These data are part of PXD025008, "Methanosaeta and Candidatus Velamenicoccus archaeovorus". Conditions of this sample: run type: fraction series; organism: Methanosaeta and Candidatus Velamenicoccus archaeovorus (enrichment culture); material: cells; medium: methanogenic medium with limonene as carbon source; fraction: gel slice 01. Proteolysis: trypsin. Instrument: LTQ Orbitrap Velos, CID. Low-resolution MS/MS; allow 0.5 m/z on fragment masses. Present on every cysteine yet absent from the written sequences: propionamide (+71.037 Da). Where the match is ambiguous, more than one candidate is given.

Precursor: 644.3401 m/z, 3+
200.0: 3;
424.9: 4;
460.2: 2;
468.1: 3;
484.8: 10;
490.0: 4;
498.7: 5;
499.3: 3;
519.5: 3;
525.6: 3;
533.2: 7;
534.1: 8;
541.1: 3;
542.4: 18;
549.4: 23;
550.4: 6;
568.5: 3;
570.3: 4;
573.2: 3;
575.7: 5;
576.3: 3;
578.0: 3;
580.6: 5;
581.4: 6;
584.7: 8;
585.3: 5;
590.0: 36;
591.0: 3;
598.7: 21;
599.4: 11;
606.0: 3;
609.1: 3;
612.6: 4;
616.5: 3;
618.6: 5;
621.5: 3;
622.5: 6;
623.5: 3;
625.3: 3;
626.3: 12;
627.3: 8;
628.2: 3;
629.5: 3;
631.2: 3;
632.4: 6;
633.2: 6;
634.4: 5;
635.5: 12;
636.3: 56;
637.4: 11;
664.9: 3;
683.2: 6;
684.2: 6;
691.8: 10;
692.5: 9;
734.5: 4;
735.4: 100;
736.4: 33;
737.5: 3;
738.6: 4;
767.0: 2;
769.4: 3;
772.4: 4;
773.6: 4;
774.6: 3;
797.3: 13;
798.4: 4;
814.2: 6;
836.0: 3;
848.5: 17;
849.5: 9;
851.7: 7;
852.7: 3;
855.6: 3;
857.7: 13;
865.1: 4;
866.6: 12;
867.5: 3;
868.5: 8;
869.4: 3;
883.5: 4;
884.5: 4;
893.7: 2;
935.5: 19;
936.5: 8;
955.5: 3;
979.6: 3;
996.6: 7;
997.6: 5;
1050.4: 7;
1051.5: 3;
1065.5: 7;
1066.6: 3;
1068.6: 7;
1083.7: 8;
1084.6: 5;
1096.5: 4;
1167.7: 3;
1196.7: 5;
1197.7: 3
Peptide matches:
- AKPEDVENLSIVSPFTGK: 0.99
PTMs: none | Chemical formula: C86H139N21O29 | Calculated mass: 1930.0048 Da | Error: -3.3 ppm | Bond coverage: 8 of 17 | Observed mass: 1929.998 Da | Residues whose order the peaks leave open: A1-K2, P3-E7, P14-K18
Fragment assignments: b10++ at 542.4, y5 at 549.4, y5 isotope at 550.4, b11-H2O++ at 590.0, b11++ at 598.7, y6 at 636.3, y6 isotope at 637.4, b13++ at 691.8, y7 at 735.4, y7 isotope at 736.4, b7 at 769.4, y8 at 848.5, y8 isotope at 849.5, y16++ at 866.6, b8 at 883.5, y9 at 935.5, y9 isotope at 936.5, b9 at 996.6, b9 isotope at 997.6, b11 at 1196.7, b11 isotope at 1197.7